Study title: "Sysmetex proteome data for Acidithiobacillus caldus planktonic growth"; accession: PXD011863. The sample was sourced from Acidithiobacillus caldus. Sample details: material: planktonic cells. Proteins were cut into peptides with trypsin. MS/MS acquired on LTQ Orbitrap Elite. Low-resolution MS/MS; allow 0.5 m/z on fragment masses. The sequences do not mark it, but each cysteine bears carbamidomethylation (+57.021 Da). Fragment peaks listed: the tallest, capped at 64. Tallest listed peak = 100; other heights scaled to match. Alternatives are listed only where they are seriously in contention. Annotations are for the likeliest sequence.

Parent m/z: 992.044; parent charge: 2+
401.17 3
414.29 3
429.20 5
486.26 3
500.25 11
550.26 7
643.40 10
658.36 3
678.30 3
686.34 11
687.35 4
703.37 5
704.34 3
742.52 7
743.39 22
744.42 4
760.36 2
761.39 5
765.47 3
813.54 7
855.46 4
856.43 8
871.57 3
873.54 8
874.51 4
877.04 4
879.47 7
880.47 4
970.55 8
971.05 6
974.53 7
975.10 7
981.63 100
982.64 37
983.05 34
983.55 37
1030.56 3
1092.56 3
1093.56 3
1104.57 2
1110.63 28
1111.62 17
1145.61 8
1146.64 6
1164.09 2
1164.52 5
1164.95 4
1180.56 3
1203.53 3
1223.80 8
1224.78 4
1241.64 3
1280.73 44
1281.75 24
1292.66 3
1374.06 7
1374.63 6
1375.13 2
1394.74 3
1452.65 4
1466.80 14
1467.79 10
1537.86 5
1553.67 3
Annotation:
981.63: y9
1280.73: y12
982.64: y9 iso1
983.05: precursor-H2O²⁺
1110.63: y10
1281.75: y12 iso1
743.39: b7-NH3
1111.62: y10 iso1
1466.80: y13
500.25: b5-NH3
686.34: b6-NH3
643.40: y5
1467.79: y13 iso1
856.43: b8-NH3
1223.80: y11
873.54: b8
742.52: y6
813.54: y7
974.53: a9
429.20: b4-NH3
1537.86: y14
703.37: b6
874.51: b8 iso1
744.42: b7-NH3 iso1
687.35: b6-NH3 iso1
855.46: b8-H2O
871.57: y16²⁺
1092.56: y10-H2O
704.34: b6 iso1
1241.64: b12
760.36: b7
Best candidate: QLGFAWGLEPAAVQQLVR
Estimated confidence: 0.99
PTMs: none
Elemental formula: C92H143N25O24
Calculated mass: 1982.0738 Da
Matched intensity: 72%
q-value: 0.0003
Residues the ladder does not order: Q1-L2, G3-F4, P10-A11, Q14-R18